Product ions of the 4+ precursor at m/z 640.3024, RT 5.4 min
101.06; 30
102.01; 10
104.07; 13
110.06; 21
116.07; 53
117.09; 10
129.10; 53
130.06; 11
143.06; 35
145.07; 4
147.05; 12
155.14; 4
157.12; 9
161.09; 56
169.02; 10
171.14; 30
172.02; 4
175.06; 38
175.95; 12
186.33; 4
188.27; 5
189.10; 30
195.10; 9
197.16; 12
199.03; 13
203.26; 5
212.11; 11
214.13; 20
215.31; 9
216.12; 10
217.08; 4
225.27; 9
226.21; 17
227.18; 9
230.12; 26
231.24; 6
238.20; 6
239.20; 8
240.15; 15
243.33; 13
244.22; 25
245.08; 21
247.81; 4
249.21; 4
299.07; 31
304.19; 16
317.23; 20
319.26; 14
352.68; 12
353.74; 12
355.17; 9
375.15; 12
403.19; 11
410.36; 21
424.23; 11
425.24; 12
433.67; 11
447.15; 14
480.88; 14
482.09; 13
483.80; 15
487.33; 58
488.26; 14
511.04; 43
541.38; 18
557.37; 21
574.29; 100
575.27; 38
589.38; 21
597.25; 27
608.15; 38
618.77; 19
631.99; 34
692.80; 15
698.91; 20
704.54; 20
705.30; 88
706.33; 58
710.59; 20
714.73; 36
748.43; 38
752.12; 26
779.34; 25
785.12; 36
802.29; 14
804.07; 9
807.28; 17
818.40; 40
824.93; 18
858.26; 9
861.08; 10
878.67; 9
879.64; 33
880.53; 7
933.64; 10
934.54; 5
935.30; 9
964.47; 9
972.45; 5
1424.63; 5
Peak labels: {"y1 +R": 175.06, "y4 +PSK": 487.33, "y4(2+)": 244.22, "y5 +S": 574.29, "y6 +M": 705.30, "y7 +L": 818.40, "y11(2+)": 618.77, "y16(2+)": 879.64, "b2 +ST": 189.10, "b3 +Q": 317.23, "y1-H2O": 157.12, "b3-H2O": 299.07, "a2": 161.09, "M immonium": 104.07, "H immonium": 110.06, "y4+i": 488.26, "y5+i": 575.27}
Assignment: STQIENQHQGAQDTSDLMSPSKR
Conf.: 0.99
Alternative assignments: none in contention
Modified residues: none | Formula: C102H168N34O41S | Calculated monoisotopic mass: 2557.1827 Da | Cleavages seen: 9 of 22 | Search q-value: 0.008 | Measured neutral mass: 2557.180 Da | Residues whose order the peaks leave open: S1-T2, I4-Q7, H8-Q12, D13-D16, P20-K22

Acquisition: Peptides were generated by digestion with trypsin. MS instrument: Orbitrap Fusion Lumos. Low-resolution MS/MS; allow 0.5 m/z on fragment masses.